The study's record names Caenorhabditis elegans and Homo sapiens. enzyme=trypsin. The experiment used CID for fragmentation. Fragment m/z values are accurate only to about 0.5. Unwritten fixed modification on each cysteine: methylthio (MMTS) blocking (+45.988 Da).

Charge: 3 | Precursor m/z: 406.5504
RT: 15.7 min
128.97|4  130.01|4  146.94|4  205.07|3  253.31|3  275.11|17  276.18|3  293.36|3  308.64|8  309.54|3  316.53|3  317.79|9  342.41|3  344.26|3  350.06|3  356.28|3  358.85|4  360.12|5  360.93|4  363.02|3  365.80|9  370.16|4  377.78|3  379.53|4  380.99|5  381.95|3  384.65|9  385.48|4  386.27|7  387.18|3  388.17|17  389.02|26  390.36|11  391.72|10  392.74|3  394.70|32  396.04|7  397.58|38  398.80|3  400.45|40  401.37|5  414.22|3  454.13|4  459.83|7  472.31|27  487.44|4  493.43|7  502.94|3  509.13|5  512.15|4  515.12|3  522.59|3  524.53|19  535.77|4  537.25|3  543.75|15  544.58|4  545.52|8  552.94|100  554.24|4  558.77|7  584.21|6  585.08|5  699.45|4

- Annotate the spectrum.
  y2 +KK 275.11, y3 +D 390.36, y5²⁺ +ED 317.79, y9²⁺ 524.53, y10²⁺ +G 552.94, b4 356.28, b6 +LD 584.21, b9²⁺ +EDD 472.31, y5-H2O²⁺ 308.64, y10-H2O²⁺ 543.75, precursor-H2O³⁺ 400.45

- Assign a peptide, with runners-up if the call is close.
  LGGKLDEDDKK, 99%

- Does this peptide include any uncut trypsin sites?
  2, located after K4 and K10.

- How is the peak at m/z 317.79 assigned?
  m/z 317.79 represents y5²⁺, namely the last 5 residues (EDDKK), charge 2+.